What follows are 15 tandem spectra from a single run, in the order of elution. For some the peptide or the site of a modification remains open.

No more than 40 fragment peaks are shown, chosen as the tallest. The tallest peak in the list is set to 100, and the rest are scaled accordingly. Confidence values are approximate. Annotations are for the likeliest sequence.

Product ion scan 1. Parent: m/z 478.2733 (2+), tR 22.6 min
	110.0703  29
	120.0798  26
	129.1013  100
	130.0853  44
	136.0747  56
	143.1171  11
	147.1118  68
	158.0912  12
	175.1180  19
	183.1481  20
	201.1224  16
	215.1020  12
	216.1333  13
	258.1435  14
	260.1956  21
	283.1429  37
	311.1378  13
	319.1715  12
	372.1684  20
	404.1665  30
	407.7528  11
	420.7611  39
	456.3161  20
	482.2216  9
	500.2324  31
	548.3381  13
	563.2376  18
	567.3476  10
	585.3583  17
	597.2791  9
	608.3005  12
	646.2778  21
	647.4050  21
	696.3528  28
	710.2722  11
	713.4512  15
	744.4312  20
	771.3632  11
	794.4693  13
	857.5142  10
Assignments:
147.1118	y(1) +K
260.1956	y(2) +I
456.3161	y(4) +PV
585.3583	y(5) +E
713.4512	y(6) +K
407.7528	y(7)²⁺ +T
500.2324	b(4)
597.2791	b(5) +P
696.3528	b(6) +V
129.1013	y(1)-H2O
130.0853	y(1)-NH3
567.3476	y(5)-H2O
482.2216	b(4)-H2O
215.1020	a(2)
Best match: [Delta:H(2)C(2)]-DTKEPVIK (moderate)

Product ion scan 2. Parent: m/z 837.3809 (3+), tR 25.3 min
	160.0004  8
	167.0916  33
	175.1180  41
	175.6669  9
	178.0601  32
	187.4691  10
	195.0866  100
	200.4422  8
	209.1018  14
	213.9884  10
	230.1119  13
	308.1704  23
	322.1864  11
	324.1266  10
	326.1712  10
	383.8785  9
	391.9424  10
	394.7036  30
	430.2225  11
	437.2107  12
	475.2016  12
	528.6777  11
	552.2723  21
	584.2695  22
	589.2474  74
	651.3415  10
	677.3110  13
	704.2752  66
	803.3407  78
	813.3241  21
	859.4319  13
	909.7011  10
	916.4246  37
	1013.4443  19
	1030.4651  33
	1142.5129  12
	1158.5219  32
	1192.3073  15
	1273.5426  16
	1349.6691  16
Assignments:
175.1180	y(1) +R
475.2016	y(3) +M[Dioxidation]H
589.2474	y(4) +N
704.2752	y(5) +D
803.3407	y(6) +V
916.4246	y(7) +L
1030.4651	y(8) +N
1158.5219	y(9) +Q
1273.5426	y(10) +D
195.0866	b(2) +GH
308.1704	b(3) +L
437.2107	b(4) +E
651.3415	b(6) +TI
326.1712	b(6)²⁺
394.7036	b(7)²⁺ +H
859.4319	b(8) +A
430.2225	b(8)²⁺
1013.4443	y(8)-NH3
167.0916	a(2)
209.1018	internal HA
322.1864	internal IHA
Best match: GHLETIHAYTNDQNLVDNM[Dioxidation]HR (strong)
Elemental formula: C104H160N34O37S
Error: -7.8 ppm
Explained intensity: 72%
Backbone bonds with an ion: 15 of 20
Protein match: Glyceraldehyde-3-phosphate dehydrogenase (Fjoh_0020, A5FP11)

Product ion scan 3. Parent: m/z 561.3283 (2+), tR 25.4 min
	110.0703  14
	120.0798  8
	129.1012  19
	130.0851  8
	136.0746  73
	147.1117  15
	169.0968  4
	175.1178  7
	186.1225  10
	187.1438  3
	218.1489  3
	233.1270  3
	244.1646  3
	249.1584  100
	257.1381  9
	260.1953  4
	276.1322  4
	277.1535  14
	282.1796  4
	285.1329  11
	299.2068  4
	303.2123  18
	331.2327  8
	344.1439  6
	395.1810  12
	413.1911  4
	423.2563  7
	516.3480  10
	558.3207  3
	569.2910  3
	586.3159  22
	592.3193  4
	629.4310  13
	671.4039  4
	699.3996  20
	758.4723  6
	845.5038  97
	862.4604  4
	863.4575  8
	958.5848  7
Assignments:
147.1117	y(1) +K
260.1953	y(2) +I
331.2327	y(3) +A
516.3480	y(4) +K[Carbamidomethyl]
629.4310	y(5) +L
758.4723	y(6) +E
845.5038	y(7) +S
423.2563	y(7)²⁺
958.5848	y(8) +I
277.1535	b(2) +YI
862.4604	b(7)
129.1012	y(1)-H2O
130.0851	y(1)-NH3
249.1584	a(2)
299.2068	internal LK[Carbamidomethyl]
136.0746	immonium Y
Best match: YISELK[Carbamidomethyl]AIK (strong)
Elemental formula: C52H88N12O15
Error: -6.4 ppm
Explained intensity: 67%
Backbone bonds with an ion: 8 of 8
Protein match: 3-methyl-2-oxobutanoate dehydrogenase (2-methylpropanoyl-transferring) (Fjoh_4512, A5FBA2)

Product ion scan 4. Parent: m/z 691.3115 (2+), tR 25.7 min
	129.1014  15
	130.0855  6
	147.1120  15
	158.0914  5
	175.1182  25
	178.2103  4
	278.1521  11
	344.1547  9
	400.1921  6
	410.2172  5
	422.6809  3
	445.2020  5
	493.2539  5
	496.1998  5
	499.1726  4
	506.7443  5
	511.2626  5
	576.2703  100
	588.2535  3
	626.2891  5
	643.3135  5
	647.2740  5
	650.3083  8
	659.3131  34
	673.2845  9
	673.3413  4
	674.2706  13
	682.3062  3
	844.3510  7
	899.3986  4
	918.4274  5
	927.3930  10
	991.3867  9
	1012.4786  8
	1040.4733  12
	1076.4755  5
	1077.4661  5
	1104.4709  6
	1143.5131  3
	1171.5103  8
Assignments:
147.1120	y(1) +K
278.1521	y(2) +M
400.1921	b(3) +ENR
626.2891	b(5) +PE
844.3510	b(6) +W[Dioxidation]
422.6809	b(6)²⁺
991.3867	b(7) +M[Oxidation]
496.1998	b(7)²⁺
1104.4709	b(8) +I
129.1014	y(1)-H2O
130.0855	y(1)-NH3
927.3930	b(7)-CH4SO
1040.4733	b(8)-CH4SO
1171.5103	b(9)-CH4SO
1076.4755	a(8)
659.3131	precursor-CH4SO²⁺
682.3062	precursor-H2O²⁺
Best match: ENRPEW[Dioxidation]M[Oxidation]IMK (strong)
Elemental formula: C58H92N16O19S2
Error: -5.9 ppm
Explained intensity: 40%
Backbone bonds with an ion: 6 of 9
Protein match: DNA-directed RNA polymerase subunit beta' (rpoC, A5FIJ4)

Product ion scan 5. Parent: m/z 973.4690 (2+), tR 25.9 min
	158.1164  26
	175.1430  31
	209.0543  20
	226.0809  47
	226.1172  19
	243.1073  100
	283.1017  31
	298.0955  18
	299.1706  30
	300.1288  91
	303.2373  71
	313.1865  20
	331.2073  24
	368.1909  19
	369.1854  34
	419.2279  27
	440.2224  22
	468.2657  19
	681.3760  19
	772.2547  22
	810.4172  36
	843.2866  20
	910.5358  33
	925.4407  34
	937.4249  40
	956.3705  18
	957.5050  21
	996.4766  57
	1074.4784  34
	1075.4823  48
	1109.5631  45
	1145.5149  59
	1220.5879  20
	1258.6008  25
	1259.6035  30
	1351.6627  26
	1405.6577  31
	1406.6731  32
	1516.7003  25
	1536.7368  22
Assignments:
175.1430	y(1) +K[Dimethyl]
303.2373	y(2) +K
937.4249	y(7)
1074.4784	y(8) +H
1145.5149	y(9) +A
1258.6008	y(10) +I
1405.6577	y(11) +F
243.1073	b(2) +NQ
300.1288	b(3) +G
158.1164	y(1)-NH3
1516.7003	y(12)-NH3
226.0809	b(2)-NH3
283.1017	b(3)-NH3
298.0955	internal HC[Carbamidomethyl]
299.1706	internal QGL
1259.6035	y(10)+i
1406.6731	y(11)+i
Best match: NQGLQFIAHC[Carbamidomethyl]EETDKK[Dimethyl] (strong); or NQGLQFIAHC[Carbamidomethyl]EETDK[Dimethyl]K (very weak)
Same sequence; the site is what is uncertain.
Elemental formula: C83H132N24O28S
Error: -6.6 ppm
Explained intensity: 54%
Backbone bonds with an ion: 9 of 15
Protein match: Ribosomal RNA small subunit methyltransferase E (Fjoh_4594, A5FB28)

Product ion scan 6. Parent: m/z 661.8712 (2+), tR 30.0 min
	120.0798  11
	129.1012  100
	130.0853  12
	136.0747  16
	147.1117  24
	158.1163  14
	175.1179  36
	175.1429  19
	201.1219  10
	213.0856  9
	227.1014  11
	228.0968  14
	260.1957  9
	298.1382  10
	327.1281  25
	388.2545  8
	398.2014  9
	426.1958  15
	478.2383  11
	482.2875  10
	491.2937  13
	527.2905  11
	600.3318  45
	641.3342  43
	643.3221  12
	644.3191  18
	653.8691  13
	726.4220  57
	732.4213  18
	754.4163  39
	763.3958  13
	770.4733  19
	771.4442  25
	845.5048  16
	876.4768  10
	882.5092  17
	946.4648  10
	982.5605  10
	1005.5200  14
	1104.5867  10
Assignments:
147.1117	y(1) +K
260.1957	y(2) +I
732.4213	y(8)
845.5048	y(9) +L
982.5605	y(10) +H
228.0968	b(2) +[Acetyl]-AN
478.2383	b(4) +IH
129.1012	y(1)-H2O
130.0853	y(1)-NH3
946.4648	b(10)-H2O
Best match: [Acetyl]-ANIHLGGTASVIK (moderate)

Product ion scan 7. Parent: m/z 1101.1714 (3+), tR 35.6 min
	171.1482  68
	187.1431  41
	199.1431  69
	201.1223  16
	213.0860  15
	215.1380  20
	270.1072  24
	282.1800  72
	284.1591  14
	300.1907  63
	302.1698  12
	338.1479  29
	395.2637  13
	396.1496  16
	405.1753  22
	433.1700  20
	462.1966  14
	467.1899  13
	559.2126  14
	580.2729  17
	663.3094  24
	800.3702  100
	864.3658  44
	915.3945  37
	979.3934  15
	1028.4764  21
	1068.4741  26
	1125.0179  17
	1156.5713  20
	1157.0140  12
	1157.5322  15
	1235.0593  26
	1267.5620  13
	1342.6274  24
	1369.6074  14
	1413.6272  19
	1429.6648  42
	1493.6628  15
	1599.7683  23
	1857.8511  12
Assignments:
338.1479	y(2) +M[Dioxidation]R
467.1899	y(3) +E
580.2729	y(4) +L
864.3658	y(6) +HM[Oxidation]
979.3934	y(7) +D
1493.6628	y(12)
1157.0140	y(19)²⁺
199.1431	b(2) +VV
300.1907	b(3) +T
663.3094	y(5)-CH4SO
800.3702	y(6)-CH4SO
915.3945	y(7)-CH4SO
1028.4764	y(8)-CH4SO
1156.5713	y(9)-CH4SO
1342.6274	y(11)-CH4SO
1429.6648	y(12)-CH4SO
1599.7683	y(14)-CH4SO
1857.8511	y(16)-CH4SO
1125.0179	y(19)-CH4SO²⁺
282.1800	b(3)-H2O
395.2637	b(4)-H2O
171.1482	a(2)
270.1072	internal GPD
284.1591	internal TLS-H2O
302.1698	internal TLS
433.1700	internal PDGY
Best match: VVTLSGPDGYIYDEEGISGEKIDHM[Oxidation]LEM[Dioxidation]R (very weak); or VVTLSGPDGYIYDEEGISGEKIDH[Oxidation]MLEM[Dioxidation]R (very weak)
Same sequence; the site is what is uncertain.

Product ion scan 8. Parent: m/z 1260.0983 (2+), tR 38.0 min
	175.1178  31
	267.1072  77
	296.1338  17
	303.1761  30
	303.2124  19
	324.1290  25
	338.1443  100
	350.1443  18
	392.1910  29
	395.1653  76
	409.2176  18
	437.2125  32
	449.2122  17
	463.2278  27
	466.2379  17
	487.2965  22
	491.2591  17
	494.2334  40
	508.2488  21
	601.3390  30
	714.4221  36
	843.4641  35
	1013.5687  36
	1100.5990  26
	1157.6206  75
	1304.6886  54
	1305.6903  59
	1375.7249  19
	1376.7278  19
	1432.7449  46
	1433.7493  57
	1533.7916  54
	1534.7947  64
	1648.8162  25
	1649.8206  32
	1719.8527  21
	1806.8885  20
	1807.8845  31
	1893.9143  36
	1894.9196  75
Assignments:
175.1178	y(1) +R
303.2124	y(2) +K
Best match: GGYGVTGNDSSPDFLYLSTIGN[Deamidated]KR (very weak); or GGYGVTGN[Deamidated]DSSPDFLYLSTIGNKR (very weak)
Same sequence; the site is what is uncertain.

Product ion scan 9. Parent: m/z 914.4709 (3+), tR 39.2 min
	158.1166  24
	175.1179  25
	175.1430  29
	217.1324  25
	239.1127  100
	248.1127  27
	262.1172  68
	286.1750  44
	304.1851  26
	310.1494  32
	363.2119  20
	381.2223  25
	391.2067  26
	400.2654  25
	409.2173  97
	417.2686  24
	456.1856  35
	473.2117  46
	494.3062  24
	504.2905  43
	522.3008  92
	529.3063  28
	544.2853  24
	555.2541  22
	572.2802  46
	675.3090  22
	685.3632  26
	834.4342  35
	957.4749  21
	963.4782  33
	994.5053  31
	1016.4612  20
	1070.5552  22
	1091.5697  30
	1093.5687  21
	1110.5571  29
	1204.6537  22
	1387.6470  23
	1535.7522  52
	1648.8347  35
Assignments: no ion series assigned
Best match: unidentified

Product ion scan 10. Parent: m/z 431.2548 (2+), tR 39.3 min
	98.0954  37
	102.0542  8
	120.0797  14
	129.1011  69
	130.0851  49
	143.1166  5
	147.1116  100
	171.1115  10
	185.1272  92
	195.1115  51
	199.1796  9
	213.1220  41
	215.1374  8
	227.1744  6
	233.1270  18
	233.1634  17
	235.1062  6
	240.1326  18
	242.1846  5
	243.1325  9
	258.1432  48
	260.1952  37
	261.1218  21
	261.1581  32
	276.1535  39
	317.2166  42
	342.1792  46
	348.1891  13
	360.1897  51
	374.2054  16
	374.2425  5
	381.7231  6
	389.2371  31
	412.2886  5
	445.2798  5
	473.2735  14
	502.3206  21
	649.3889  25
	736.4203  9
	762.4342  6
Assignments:
147.1116	y(1) +K
276.1535	y(2) +E
389.2371	y(3) +I
502.3206	y(4) +L
649.3889	y(5) +F
736.4203	y(6) +S
213.1220	b(2) +[Delta:H(2)C(2)]-VS
360.1897	b(3) +F
473.2735	b(4) +L
129.1011	y(1)-H2O
130.0851	y(1)-NH3
258.1432	y(2)-H2O
195.1115	b(2)-H2O
342.1792	b(3)-H2O
98.0954	a(1)
185.1272	a(2)
445.2798	a(4)
199.1796	internal LI-CO
215.1374	internal IE-CO
227.1744	internal LI
233.1634	internal FL-CO
235.1062	internal SF
243.1325	internal IE
261.1581	internal FL
348.1891	internal SFL
374.2425	internal FLI
102.0542	immonium E
120.0797	immonium F
Best match: [Delta:H(2)C(2)]-VSFLIEK (strong)
Error: -6.6 ppm
Explained intensity: 82%
Backbone bonds with an ion: 6 of 6
Protein match: DUF4202 domain-containing protein (Fjoh_4626, A5FAZ1)

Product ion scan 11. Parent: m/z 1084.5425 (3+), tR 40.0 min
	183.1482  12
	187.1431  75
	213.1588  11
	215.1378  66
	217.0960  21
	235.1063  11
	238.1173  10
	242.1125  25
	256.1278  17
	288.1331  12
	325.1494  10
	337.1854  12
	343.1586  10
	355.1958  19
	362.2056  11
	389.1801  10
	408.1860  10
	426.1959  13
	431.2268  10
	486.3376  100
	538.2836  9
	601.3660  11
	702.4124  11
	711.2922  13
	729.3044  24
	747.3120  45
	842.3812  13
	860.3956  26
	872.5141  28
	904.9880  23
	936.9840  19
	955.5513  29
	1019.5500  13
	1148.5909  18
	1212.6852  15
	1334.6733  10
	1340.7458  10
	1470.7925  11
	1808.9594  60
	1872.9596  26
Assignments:
486.3376	y(4)
601.3660	y(5) +D
702.4124	y(6) +T
872.5141	y(8) +GL
1019.5500	y(9) +M[Oxidation]
1148.5909	y(10) +E
1872.9596	y(16)
936.9840	y(16)²⁺
215.1378	b(2) +TL
362.2056	b(3) +F
955.5513	y(9)-CH4SO
1212.6852	y(11)-CH4SO
1340.7458	y(12)-CH4SO
1808.9594	y(16)-CH4SO
904.9880	y(16)-CH4SO²⁺
431.2268	b(4)-H2O
187.1431	a(2)
217.0960	internal FS-H2O
235.1063	internal FS
238.1173	internal SAP-H2O
256.1278	internal SAP
343.1586	internal PGTS
Best match: TLFSAPGTSTSSEIPLEEQKEM[Oxidation]GLTDGLIR[Dimethyl] (very weak)

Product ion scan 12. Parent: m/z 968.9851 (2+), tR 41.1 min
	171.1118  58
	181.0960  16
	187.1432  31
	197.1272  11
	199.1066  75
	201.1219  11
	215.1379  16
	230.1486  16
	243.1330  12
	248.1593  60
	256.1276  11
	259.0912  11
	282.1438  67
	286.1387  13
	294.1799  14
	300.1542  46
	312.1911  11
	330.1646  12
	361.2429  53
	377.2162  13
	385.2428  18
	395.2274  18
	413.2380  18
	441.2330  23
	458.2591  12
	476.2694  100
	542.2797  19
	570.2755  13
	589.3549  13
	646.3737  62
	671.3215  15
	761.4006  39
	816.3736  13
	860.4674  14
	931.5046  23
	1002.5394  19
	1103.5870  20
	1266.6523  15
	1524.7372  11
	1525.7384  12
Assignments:
248.1593	y(2) +TK
361.2429	y(3) +L
476.2694	y(4) +N[Deamidated]
589.3549	y(5) +I
646.3737	y(6) +G
761.4006	y(7) +D
860.4674	y(8) +V
931.5046	y(9) +A
1002.5394	y(10) +A
1103.5870	y(11) +T
1266.6523	y(12) +Y
1524.7372	y(14) +EE
199.1066	b(2) +TP
300.1542	b(3) +T
413.2380	b(4) +I
542.2797	b(5) +E
671.3215	b(6) +E
230.1486	y(2)-H2O
458.2591	y(4)-H2O
181.0960	b(2)-H2O
282.1438	b(3)-H2O
395.2274	b(4)-H2O
816.3736	b(7)-H2O
171.1118	a(2)
385.2428	a(4)
187.1432	internal TI-CO
197.1272	internal TI-H2O
215.1379	internal TI
243.1330	internal IE
259.0912	internal EE
286.1387	internal AVD
294.1799	internal PTI-H2O
312.1911	internal PTI
330.1646	internal N[Deamidated]LT
441.2330	internal PTIE
570.2755	internal PTIEE
1525.7384	y(14)+i
Best match: TPTIEEYTAAVDGIN[Deamidated]LTK (very strong)
Elemental formula: C85H137N19O32
Error: -6.2 ppm
Explained intensity: 97%
Backbone bonds with an ion: 15 of 17
Protein match: Aconitase (Fjoh_1951, A5FII7)

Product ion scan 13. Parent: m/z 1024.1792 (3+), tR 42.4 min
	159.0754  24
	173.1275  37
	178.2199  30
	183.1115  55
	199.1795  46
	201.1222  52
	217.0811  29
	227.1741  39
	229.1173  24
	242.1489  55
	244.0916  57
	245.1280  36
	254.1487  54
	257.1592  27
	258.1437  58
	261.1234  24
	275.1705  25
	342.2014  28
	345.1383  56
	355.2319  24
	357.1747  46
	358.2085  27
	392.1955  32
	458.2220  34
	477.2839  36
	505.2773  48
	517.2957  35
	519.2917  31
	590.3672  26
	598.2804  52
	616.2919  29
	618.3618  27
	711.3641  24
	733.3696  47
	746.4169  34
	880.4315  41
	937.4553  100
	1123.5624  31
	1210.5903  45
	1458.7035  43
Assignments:
275.1705	y(2) +QK
517.2957	y(4) +EL
733.3696	y(6) +SE
880.4315	y(7) +F
937.4553	y(8) +G
1123.5624	y(10) +SV
1210.5903	y(11) +S
1458.7035	y(13) +TF
201.1222	b(2) +LS
616.2919	b(6)
257.1592	y(2)-H2O
258.1437	y(2)-NH3
183.1115	b(2)-H2O
254.1487	b(3)-H2O
598.2804	b(6)-H2O
711.3641	b(7)-H2O
173.1275	a(2)
159.0754	internal SA
199.1795	internal LI-CO
217.0811	internal TD
227.1741	internal LI
229.1173	internal LD
242.1489	internal QL
244.0916	internal DQ
342.2014	internal LLD
345.1383	internal TDQ
355.2319	internal QLI
357.1747	internal DQL
458.2220	internal TDQL
Best match: LSATDQLILLDEN[Deamidated]GKTFSSVGFSEELQK (strong)
Elemental formula: C135H216N32O49
Error: -7.7 ppm
Explained intensity: 78%
Backbone bonds with an ion: 10 of 27
Protein match: Ribosomal RNA large subunit methyltransferase H (rlmH, A5FE53)

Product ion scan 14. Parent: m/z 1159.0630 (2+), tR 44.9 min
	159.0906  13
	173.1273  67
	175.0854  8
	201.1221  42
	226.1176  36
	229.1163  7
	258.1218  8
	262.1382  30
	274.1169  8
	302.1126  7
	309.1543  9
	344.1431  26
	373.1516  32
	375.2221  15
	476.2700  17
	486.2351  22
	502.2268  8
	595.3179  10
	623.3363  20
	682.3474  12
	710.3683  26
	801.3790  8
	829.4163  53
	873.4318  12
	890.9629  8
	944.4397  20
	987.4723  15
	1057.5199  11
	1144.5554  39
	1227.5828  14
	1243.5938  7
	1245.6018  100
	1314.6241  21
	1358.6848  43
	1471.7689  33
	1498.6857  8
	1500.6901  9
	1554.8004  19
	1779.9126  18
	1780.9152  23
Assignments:
595.3179	y(5)
682.3474	y(6) +S
829.4163	y(7) +F
944.4397	y(8) +D
1057.5199	y(9) +L
1144.5554	y(10) +S
1245.6018	y(11) +T
1358.6848	y(12) +I
1471.7689	y(13) +L
1227.5828	y(11)-H2O
1554.8004	y(14)-CH4SO
1779.9126	y(16)-CH4SO
373.1516	internal PQM[Oxidation]
486.2351	internal PQM[Oxidation]L
1780.9152	y(16)-CH4SO+i
Best match: VSEGTPQM[Oxidation]LITSLDFSSFTGR[Dimethyl] (very weak)

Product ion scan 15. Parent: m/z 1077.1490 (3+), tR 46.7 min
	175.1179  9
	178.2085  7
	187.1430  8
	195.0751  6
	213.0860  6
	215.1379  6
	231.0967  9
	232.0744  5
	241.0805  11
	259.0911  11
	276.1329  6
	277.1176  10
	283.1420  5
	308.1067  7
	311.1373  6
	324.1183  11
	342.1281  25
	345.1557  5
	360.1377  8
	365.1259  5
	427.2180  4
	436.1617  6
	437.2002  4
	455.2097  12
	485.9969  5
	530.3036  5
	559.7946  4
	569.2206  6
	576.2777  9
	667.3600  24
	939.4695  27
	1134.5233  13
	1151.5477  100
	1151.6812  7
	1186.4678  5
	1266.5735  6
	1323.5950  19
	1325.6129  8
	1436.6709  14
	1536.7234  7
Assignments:
175.1179	y(1) +R
530.3036	y(4) +QNI
667.3600	y(5) +H
939.4695	y(8) +GTN
1151.5477	y(10) +PN[Deamidated]
576.2777	y(10)²⁺
1266.5735	y(11) +D
1323.5950	y(12) +G
1436.6709	y(13) +L
259.0911	b(2) +EE
360.1377	b(3) +T
1134.5233	y(10)-NH3
241.0805	b(2)-H2O
342.1281	b(3)-H2O
455.2097	b(4)-H2O
231.0967	a(2)
187.1430	internal TL-CO
213.0860	internal DP
215.1379	internal TL
232.0744	internal AC[Carbamidomethyl]
276.1329	internal FGA
277.1176	internal FE
283.1420	internal FY-CO
308.1067	internal C[Carbamidomethyl]F
311.1373	internal FY
345.1557	internal LAC[Carbamidomethyl]
365.1259	internal C[Carbamidomethyl]FG
436.1617	internal AC[Carbamidomethyl]FG
569.2206	internal YFEE
Best match: EETLAC[Carbamidomethyl]FGAFYFEEVLGDPN[Deamidated]GTNHQNIR (strong)
Elemental formula: C142H205N37O48S
Error: -6.4 ppm
Explained intensity: 85%
Backbone bonds with an ion: 10 of 27
Protein match: HopJ type III effector protein (Fjoh_0589, A5FMF2)

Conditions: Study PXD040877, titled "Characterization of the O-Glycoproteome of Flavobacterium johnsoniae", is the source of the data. Derived from Flavobacterium johnsoniae UW101. The sample: strain: UW101; material: soluble fraction; extract: SDS-PAGE gel bands, trypsin digest. Digested with trypsin. The peptides were measured on Orbitrap Fusion Lumos.